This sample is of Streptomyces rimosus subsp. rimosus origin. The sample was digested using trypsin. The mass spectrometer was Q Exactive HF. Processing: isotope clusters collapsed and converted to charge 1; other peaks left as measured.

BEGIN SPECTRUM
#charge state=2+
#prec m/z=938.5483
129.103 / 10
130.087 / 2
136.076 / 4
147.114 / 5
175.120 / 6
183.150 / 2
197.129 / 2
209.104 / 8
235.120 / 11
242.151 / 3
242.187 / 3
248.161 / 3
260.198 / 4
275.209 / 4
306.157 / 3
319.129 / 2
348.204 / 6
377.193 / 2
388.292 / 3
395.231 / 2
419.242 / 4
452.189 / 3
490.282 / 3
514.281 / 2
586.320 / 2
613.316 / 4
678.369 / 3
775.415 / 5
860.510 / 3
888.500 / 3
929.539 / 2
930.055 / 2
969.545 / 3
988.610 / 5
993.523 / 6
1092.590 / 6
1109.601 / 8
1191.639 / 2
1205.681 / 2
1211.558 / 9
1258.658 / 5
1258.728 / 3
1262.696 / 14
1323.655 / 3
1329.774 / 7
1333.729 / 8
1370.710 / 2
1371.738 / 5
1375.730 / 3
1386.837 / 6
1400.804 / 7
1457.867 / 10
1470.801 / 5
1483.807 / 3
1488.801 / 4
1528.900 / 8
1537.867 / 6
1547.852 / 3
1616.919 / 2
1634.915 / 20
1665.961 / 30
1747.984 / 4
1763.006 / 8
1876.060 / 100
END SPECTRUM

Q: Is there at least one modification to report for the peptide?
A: Nope.

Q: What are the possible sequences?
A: LPHAAGDLIATEVTVLKK, almost certain

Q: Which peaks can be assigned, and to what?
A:
- 129.103: y1-H2O
- 130.087: y1-NH3
- 147.114: y1
- 183.150: a2
- 275.209: y2
- 306.157: PHA internal
- 348.204: b3
- 377.193: PHAA internal
- 388.292: y3
- 419.242: b4
- 490.282: b5
- 586.320: b12-H2O(2+)
- 775.415: b8
- 888.500: b9
- 929.539: precursor-H2O(2+)
- 988.610: y9
- 1371.738: b14-H2O
- 1386.837: y13
- 1457.867: y14
- 1470.801: b15-H2O
- 1488.801: b15
- 1528.900: y15
- 1665.961: y16
- 1763.006: y17

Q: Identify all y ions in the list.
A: y1, y2, y3, y9, y13, y14, y15, y16 and y17.

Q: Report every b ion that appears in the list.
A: b3, b4, b5, b8, b9 and b15.